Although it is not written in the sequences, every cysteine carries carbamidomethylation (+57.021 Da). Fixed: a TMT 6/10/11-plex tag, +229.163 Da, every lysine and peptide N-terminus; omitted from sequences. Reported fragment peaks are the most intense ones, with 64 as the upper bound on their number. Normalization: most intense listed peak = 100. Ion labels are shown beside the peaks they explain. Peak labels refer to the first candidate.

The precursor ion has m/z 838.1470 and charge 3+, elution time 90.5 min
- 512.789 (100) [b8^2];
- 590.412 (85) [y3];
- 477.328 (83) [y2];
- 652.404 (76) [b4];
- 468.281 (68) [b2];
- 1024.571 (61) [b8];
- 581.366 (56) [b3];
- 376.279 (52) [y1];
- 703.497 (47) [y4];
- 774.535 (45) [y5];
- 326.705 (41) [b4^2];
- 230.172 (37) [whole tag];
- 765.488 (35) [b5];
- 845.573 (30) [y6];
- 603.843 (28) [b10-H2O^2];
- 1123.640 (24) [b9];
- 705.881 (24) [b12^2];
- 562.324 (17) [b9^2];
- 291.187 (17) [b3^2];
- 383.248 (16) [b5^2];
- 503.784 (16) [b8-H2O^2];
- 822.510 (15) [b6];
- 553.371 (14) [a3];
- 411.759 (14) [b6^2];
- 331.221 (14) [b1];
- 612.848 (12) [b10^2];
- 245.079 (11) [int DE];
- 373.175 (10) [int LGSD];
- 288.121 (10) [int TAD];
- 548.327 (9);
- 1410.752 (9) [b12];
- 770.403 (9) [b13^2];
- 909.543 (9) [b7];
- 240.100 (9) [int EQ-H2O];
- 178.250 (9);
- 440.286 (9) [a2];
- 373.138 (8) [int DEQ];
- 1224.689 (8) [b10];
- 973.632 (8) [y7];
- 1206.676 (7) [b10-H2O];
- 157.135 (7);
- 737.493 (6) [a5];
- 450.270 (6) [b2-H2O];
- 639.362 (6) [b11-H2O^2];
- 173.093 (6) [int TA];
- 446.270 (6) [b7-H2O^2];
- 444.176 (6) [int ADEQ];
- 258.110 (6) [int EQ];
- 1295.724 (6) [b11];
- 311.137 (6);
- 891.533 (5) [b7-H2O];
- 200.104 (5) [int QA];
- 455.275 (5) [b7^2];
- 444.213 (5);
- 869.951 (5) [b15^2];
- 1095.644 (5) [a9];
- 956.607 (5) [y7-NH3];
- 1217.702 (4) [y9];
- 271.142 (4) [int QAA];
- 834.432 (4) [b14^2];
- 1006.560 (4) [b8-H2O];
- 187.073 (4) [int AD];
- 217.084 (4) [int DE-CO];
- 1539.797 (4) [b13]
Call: THIALGSDVTADEQAAILTK
Chance of being right: 99%
Elemental formula: C104[13C]8H188N26[15N]2O36
Calculated mass: 2511.3950 Da
Precursor mass error: +9.6 ppm
Share of listed intensity explained: 97%
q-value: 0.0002
Taxon: Desulfitobacterium hafniense
Measured neutral mass: 2511.419 Da

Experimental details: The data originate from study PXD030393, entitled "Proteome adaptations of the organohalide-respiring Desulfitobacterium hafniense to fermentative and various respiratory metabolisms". Source organism: Desulfitobacterium hafniense DCB-2. Protease used: trypsin. For these measurements the instrument was Orbitrap Fusion Lumos and fragmentation was done by HCD.